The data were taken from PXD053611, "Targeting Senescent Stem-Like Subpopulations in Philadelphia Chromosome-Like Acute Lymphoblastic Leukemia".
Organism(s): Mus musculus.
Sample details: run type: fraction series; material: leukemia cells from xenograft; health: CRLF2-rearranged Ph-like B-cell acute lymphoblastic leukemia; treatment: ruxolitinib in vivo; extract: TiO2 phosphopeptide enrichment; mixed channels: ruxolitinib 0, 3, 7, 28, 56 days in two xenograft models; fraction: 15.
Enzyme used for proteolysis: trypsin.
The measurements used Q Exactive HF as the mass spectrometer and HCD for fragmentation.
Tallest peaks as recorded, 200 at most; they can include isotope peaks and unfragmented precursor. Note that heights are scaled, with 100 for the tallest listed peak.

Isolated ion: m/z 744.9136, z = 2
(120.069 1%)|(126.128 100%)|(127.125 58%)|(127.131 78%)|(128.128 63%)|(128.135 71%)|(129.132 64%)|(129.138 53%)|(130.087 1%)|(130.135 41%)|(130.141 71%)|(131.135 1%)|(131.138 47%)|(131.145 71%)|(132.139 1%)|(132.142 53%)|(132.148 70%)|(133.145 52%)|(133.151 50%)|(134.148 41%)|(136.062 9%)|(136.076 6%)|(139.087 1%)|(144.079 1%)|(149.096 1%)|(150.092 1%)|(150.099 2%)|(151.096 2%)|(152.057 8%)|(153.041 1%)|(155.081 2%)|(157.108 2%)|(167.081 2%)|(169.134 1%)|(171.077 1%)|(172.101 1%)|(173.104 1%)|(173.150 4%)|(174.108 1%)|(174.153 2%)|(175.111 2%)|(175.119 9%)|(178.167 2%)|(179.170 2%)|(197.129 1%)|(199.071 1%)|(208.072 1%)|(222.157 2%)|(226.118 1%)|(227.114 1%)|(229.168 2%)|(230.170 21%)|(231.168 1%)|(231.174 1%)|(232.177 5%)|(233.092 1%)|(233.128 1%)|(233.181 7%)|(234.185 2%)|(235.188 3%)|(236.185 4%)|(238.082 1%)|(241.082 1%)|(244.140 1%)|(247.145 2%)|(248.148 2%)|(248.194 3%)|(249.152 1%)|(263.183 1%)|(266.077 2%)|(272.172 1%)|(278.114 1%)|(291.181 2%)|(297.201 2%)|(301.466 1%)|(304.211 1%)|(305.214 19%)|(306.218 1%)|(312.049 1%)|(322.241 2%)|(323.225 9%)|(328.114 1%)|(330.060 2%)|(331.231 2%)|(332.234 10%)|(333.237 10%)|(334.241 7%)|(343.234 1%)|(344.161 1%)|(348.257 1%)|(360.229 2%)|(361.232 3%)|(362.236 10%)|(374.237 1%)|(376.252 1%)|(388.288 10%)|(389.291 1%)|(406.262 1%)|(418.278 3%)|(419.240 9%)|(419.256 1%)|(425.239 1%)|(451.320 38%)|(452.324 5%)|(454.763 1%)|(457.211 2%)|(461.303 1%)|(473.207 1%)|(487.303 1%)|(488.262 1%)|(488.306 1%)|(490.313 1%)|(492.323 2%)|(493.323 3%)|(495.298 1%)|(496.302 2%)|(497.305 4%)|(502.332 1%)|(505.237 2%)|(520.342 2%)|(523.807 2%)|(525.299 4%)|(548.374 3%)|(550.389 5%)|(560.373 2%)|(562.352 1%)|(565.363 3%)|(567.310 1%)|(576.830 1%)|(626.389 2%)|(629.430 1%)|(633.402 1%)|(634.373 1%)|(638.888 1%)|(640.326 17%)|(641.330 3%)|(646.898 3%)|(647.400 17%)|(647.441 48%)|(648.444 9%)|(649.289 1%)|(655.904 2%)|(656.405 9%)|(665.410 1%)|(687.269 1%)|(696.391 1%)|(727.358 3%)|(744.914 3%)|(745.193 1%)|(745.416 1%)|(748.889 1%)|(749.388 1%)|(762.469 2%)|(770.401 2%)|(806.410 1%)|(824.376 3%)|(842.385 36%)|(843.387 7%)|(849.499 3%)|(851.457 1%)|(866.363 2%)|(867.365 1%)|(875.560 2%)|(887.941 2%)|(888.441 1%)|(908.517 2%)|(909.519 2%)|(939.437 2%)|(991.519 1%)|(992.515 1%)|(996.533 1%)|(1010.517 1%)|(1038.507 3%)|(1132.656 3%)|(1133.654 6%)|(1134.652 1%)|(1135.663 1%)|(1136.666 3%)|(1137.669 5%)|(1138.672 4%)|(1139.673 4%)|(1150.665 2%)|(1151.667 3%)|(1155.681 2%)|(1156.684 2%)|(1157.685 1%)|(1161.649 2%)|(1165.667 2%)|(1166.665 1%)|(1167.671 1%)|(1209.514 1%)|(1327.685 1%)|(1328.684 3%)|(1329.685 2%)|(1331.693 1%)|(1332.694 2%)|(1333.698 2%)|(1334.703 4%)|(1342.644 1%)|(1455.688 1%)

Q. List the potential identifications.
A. {"(+304.21)-GYDSDPVK(+304.21)": "99%"}

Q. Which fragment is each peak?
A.
| m/z | ion |
|---|---|
| 126.13 | reporter |
| 127.13 | reporter |
| 127.13 | reporter |
| 128.13 | reporter |
| 128.14 | reporter |
| 129.13 | reporter |
| 129.14 | reporter |
| 130.14 | reporter |
| 130.14 | reporter |
| 131.14 | reporter |
| 131.14 | reporter |
| 131.15 | reporter |
| 132.14 | reporter |
| 132.14 | reporter |
| 132.15 | reporter |
| 133.15 | reporter |
| 133.15 | reporter |
| 134.15 | reporter |
| 136.08 | imm Y |
| 305.21 | cleaved tag |
| 306.22 | cleaved tag 13C |
| 362.24 | b1 |
| 451.32 | y1 |
| 452.32 | y1 13C |
| 497.31 | a2 |
| 525.30 | b2 |
| 550.39 | y2 |
| 629.43 | y3-H2O |
| 640.33 | b3 |
| 641.33 | b3 13C |
| 647.44 | y3 |
| 648.44 | y3 13C |
| 727.36 | b4 |
| 744.91 | precursor++ |
| 745.42 | precursor++ 13C |
| 762.47 | y4 |
| 824.38 | b5-H2O |
| 842.39 | b5 |
| 843.39 | b5 13C |
| 849.50 | y5 |
| 939.44 | b6 |
| 1010.52 | a7 |
| 1038.51 | b7 |